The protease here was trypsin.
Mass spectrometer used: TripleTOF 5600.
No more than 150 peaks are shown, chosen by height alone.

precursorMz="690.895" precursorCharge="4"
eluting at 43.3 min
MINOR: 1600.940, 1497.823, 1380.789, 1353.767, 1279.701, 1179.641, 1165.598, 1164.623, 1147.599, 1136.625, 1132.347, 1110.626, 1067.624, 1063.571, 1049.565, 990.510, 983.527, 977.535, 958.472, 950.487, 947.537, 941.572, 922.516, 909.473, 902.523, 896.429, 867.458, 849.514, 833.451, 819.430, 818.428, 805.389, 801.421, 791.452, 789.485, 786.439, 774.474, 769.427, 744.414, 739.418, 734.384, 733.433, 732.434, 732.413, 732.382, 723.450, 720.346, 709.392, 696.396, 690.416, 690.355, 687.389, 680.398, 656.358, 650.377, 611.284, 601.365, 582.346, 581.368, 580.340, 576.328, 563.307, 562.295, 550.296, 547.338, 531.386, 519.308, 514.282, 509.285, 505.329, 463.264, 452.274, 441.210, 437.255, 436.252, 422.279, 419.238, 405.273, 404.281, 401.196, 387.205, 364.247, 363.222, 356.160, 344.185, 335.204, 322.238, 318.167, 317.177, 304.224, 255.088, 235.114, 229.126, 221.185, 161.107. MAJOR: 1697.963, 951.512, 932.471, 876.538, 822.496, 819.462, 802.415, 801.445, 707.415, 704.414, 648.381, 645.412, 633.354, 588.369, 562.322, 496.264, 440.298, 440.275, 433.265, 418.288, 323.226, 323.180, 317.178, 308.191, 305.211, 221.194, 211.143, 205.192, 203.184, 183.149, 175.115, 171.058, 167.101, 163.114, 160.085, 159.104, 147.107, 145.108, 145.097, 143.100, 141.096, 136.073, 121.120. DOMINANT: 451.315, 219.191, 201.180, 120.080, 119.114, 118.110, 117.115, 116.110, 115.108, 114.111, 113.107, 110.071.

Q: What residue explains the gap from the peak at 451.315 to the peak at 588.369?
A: The two peaks differ by 137.054; this matches histidine (H), residue mass 137.059.

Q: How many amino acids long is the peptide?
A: 19 amino acid residues.

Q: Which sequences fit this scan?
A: (itraq8)-QEAVSMIPPLLLNVEPHHK(itraq8)
Probability correct: 99%

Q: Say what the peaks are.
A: 110.071: immonium H, 113.107: reporter ion, 114.111: reporter ion, 115.108: reporter ion, 116.110: reporter ion, 117.115: reporter ion, 118.110: reporter ion, 119.114: reporter ion, 121.120: reporter ion, 305.211: whole tag, 363.222: y3++, 405.273: a1, 433.265: b1, 451.315: y1, 562.322: b2, 588.369: y2, 633.354: b3, 687.389: y9-NH3++, 732.413: b4, 791.452: a5, 801.445: b5-H2O, 802.415: b5-NH3, 819.462: b5, 822.496: y4, 849.514: y12++, 932.471: b6-H2O, 950.487: b6, 951.512: y5, 1063.571: b7, 1147.599: y7-NH3, 1164.623: y7, 1380.789: p++, 1600.940: y11, 1697.963: y12

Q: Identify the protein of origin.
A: RNA cytosine C(5)-methyltransferase NSUN2 (Nsun2, Q1HFZ0), residues 161 to 179.